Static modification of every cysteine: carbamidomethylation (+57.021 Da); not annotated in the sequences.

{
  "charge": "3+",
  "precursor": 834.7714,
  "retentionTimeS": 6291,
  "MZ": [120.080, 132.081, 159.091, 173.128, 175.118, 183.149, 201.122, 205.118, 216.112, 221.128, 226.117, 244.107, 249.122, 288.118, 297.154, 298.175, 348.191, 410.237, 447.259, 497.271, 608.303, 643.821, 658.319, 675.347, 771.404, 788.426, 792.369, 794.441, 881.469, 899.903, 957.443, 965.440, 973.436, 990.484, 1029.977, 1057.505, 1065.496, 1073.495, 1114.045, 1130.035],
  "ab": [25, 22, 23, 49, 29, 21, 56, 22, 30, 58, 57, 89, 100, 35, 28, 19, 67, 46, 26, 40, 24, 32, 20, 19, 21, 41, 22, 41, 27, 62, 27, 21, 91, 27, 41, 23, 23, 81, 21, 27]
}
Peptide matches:
#1 TFVVNNIS[+27.9949]SPQALSPIAQSTITVS | 0.20
#2 TFVVNNISS[+27.9949]PQALSPIAQSTITVS | 0.20
Measured neutral mass: 2501.292 Da
Peak labels for the first candidate: 249.122 [b2]; 348.191 [b3]; 221.128 [a2]; 410.237 [int PQAL]; 788.426 [b7]; 497.271 [int PQALS]; 297.154 [int PQA]; 990.484 [b9]; 447.259 [b4]; 120.080 [F immonium]; 205.118 [y2]; 771.404 [b7-NH3]; 658.319 [b6-NH3]; 298.175 [int LSP]; 675.347 [b6]

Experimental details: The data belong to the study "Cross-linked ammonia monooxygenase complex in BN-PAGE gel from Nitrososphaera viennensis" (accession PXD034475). Sample organism: Nitrososphaera viennensis EN76. Membranes from ultracentrifugation, DDM extraction, BN-PAGE; AMO band cut and cross-linked in-gel with DSSO, trypsin digestion; nano-LC (UltiMate 3000 RSLC) on Q Exactive HF-X, with or without FAIMS at CV -40/-55/-70 V. The sample: strain: EN76; material: membrane protein complex (ammonia monooxygenase band); treatment: DSSO cross-linking; medium: freshwater medium with ammonium chloride and pyruvate, continuous culture; extract: DDM membrane extract, BN-PAGE band 7. Protease for the digest: trypsin. Fragmentation type: HCD.